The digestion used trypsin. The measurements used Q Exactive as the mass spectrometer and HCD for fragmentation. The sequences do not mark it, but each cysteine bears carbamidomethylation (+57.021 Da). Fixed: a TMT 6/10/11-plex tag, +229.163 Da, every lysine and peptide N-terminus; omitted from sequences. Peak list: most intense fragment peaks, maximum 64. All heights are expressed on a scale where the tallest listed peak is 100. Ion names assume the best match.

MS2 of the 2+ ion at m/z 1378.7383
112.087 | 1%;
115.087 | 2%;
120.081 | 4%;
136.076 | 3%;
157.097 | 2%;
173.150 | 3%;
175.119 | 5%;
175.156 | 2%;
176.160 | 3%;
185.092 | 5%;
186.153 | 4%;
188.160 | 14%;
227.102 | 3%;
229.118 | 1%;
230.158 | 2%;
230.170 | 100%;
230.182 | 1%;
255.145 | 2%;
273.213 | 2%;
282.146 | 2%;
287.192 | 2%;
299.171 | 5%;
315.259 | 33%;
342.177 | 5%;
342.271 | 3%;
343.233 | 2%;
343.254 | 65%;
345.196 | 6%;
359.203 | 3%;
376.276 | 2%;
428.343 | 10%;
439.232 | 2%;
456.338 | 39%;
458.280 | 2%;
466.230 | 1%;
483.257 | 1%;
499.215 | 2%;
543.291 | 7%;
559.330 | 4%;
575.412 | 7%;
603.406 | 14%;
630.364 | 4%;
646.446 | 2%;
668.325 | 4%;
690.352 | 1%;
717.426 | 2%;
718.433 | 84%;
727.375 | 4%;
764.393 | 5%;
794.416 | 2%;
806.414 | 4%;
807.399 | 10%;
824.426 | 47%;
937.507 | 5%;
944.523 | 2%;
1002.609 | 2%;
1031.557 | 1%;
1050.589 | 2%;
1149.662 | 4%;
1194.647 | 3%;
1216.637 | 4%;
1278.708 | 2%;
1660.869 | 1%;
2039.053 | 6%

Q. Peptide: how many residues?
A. Residues: 23.

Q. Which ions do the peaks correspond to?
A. {"y1 +R": 175.119, "y3 +PS": 359.203, "y5 +PS": 543.291, "y7 +PS": 727.375, "y8 +P": 824.426, "y9 +L": 937.507, "y10 +L": 1050.589, "y11 +V": 1149.662, "y12 +E": 1278.708, "y19": 2039.053, "b1 +L": 343.254, "b2 +L": 456.338, "b3 +F": 603.406, "b4 +D": 718.433, "b6 +PE": 944.523, "b7 +S": 1031.557, "b9 +GQ": 1216.637, "y3-NH3": 342.177, "y8-H2O": 806.414, "y8-NH3": 807.399, "a1": 315.259, "a2": 428.343, "a3": 575.412, "internal PS-CO": 157.097, "internal PS": 185.092, "internal PE": 227.102, "internal VE": 229.118, "internal PPS": 282.146, "internal PPSPS": 466.230, "internal PESGQ": 499.215, "imm. R-NH3": 112.087, "imm. F": 120.081, "imm. Y": 136.076, "cleaved tag": 230.170}

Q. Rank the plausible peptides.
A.
* LLFDPESGQYVEVLLPPSPSPSR - confident, 99%

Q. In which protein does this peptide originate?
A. Proline rich basic protein 1 (Prob1, A0A087WR45), residues 896 to 918.

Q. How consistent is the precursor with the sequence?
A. Calculated m/z: 1378.7390; error: -0.5 ppm.

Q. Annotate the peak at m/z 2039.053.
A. m/z 2039.053 is due to y19, that is, the last 19 residues (PESGQYVEVLLPPSPSPSR), charge 1+.